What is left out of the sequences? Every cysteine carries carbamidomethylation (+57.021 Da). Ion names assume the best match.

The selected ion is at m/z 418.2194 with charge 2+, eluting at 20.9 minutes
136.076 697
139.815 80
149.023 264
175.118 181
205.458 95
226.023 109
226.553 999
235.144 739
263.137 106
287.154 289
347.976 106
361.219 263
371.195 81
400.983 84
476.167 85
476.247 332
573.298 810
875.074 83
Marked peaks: 136.076 = immonium Y, 175.118 = y1, 235.144 = a2, 263.137 = b2, 287.154 = y5++, 361.219 = y3, 476.247 = y4, 573.298 = y5
Assignment: YVPDSVR, probability 0.99
Elemental formula: C37H58N10O12
Theoretical neutral mass: 834.4236 Da
Precursor mass error: +0.8 ppm
Cleavages seen: 4 of 6
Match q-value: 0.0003
Protein match: Carbohydrate ABC transporter substrate-binding protein, CUT1 family (SAMN02745226_00441, A0A1M7S4G9)
Location: 109-115

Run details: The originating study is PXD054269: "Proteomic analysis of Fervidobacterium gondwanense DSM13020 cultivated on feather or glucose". The sample derives from Fervidobacterium gondwanense DSM 13020. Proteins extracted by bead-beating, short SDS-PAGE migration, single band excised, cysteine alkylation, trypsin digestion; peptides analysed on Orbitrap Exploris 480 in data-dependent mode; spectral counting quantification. Sample conditions: strain: DSM 13020; genome: CP126501. The digestion used trypsin. The instrument used was Orbitrap Exploris 480.